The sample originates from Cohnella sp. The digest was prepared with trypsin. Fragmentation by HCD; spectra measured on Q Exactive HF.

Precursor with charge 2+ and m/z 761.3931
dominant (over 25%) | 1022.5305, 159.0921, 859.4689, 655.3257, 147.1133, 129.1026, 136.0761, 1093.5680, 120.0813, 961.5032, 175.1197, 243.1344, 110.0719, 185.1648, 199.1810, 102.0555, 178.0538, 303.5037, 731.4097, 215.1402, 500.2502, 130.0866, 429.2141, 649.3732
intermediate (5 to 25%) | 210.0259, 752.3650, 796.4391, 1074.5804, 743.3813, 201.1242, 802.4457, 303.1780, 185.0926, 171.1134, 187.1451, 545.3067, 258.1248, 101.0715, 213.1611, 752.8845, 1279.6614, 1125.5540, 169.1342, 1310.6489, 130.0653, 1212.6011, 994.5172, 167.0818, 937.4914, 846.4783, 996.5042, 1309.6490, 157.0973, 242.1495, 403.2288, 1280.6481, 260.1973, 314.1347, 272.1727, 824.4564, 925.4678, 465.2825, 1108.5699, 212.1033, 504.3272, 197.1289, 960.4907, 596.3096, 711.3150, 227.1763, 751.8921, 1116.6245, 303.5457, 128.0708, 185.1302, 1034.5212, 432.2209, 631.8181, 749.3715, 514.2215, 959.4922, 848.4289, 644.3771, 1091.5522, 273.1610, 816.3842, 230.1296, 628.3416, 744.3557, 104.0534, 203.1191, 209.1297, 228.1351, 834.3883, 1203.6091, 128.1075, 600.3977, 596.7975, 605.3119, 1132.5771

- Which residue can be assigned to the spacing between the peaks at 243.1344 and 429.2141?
  Gap: 186.0797 | Match: tryptophan (W) | Residue mass: 186.0793

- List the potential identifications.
  LEWAYGASVIEQR (confidence 99%)

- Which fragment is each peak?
  y9 = 1022.53 | W immonium = 159.09 | y8 = 859.47 | Y immonium = 136.08 | y10 = 1093.57 | y1 = 175.12 | b2 = 243.13 | E immonium = 102.06 | y6 = 731.41 | a2 = 215.14 | b4 = 500.25 | b3 = 429.21 | y7 = 802.45 | y2 = 303.18 | y4 = 545.31 | Q immonium = 101.07 | p-17^2 = 752.88 | y11 = 1279.66 | y3 = 432.22 | y11-17^2 = 631.82 | y5 = 644.38
Probably co-isolated: VIPSEAEFPYTIR [z=2] - b2 = 213.16 | y5 = 649.37 | y6 = 796.44 | y10 = 1212.60 | y11 = 1309.65